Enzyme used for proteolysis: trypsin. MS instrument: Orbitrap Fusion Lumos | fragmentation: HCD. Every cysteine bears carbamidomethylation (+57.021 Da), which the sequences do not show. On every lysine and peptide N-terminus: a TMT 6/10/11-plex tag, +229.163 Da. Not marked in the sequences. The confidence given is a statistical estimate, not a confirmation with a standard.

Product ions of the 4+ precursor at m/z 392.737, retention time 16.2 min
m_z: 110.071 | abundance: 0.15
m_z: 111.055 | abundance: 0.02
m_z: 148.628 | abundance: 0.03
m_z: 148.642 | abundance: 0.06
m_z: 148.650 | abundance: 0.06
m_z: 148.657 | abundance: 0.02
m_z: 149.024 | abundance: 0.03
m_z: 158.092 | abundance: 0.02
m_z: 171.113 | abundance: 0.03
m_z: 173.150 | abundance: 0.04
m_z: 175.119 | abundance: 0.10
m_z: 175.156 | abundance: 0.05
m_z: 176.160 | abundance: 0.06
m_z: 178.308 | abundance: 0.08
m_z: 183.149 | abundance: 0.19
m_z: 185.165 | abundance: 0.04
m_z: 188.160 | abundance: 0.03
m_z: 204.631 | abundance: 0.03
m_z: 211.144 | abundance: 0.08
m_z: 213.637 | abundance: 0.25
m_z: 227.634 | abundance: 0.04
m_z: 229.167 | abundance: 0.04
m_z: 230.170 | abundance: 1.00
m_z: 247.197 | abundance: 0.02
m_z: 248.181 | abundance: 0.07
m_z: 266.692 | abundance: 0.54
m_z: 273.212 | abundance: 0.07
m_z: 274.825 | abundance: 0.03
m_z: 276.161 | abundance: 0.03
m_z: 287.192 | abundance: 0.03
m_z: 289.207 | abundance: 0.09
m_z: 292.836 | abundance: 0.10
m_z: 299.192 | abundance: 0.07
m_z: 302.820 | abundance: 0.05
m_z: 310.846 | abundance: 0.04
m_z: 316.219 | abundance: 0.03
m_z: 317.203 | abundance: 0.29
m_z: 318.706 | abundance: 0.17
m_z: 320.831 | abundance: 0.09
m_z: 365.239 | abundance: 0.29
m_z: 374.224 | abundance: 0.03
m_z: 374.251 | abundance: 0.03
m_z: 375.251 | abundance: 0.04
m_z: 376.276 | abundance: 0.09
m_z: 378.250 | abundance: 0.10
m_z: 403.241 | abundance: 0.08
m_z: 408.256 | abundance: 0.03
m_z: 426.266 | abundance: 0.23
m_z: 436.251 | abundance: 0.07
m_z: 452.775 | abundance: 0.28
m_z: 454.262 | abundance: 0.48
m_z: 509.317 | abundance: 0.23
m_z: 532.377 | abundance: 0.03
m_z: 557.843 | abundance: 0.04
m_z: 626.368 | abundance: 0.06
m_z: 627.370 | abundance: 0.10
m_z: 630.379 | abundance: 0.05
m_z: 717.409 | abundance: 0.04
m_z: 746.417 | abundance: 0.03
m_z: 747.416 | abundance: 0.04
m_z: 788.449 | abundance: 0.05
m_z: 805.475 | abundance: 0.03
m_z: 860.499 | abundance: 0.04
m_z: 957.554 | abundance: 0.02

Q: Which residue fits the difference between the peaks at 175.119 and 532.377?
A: That is a gap of 357.258, so it matches lysine (K) with a TMT 6/10/11-plex tag (residue mass 357.258).

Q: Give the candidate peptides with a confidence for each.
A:
1. SHPLVASDKR - probable, 90%

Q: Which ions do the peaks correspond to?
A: 230.170 cleaved tag, 266.692 y2^2, 454.262 b2, 317.203 b1, 452.775 y6^2, 509.317 y7^2, 426.266 a2, 183.149 int PL-28, 110.071 imm H, 175.119 y1, 289.207 a1, 403.241 y5^2, 211.144 int PL, 436.251 b2-18, 626.368 y9^2, 788.449 y5-17, 630.379 y3-17, 557.843 y8^2, 717.409 y4-17, 227.634 b2^2, 805.475 y5, 276.161 b3^2, 171.113 int VA, 532.377 y2, 158.092 y1-17